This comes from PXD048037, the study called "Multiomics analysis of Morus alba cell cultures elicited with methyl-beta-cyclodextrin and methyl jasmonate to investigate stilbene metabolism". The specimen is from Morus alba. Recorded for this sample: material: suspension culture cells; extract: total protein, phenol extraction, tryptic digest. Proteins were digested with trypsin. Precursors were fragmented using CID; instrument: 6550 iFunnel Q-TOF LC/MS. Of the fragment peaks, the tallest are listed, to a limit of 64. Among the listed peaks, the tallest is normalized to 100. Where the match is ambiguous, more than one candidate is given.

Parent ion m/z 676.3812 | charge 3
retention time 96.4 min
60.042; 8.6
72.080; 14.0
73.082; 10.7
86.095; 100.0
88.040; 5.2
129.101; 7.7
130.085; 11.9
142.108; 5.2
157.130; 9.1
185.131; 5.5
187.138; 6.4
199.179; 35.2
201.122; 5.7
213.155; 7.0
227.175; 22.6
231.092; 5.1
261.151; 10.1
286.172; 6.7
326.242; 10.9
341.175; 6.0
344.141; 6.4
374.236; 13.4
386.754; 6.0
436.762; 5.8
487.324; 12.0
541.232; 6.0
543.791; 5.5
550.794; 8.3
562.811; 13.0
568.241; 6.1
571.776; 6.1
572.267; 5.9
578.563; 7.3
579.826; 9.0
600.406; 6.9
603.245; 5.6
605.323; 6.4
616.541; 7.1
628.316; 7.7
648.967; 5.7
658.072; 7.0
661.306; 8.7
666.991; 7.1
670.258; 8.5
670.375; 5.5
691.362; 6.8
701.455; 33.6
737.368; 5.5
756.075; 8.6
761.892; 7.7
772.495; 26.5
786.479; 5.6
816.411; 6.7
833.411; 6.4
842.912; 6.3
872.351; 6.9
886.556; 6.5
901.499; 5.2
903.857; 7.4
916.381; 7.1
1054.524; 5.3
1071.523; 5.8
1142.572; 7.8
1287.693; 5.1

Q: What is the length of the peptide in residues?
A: Length: 19 residues.

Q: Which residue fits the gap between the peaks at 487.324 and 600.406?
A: The step is 113.082; leucine or isoleucine (L/I) has residue mass 113.084 and matches it.

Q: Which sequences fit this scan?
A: LIVAEDVESDALATLILNK
Conf.: very high

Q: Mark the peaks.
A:
mz,ion
261.15,y2
374.24,y3
487.32,y4
600.41,y5
701.46,y6
772.50,y7
386.75,y7 2+
1287.69,y12
227.18,b2
326.24,b3
1071.52,b10
1142.57,b11
129.10,y1-H2O
130.09,y1-NH3
199.18,a2
670.38,parent-H2O 3+
72.08,imm(V)
86.10,imm(L/I)
88.04,imm(D)

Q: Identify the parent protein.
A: Chaperonin CPN60-2 (L484_026878, W9RE69, Morus notabilis), residues 279 to 297.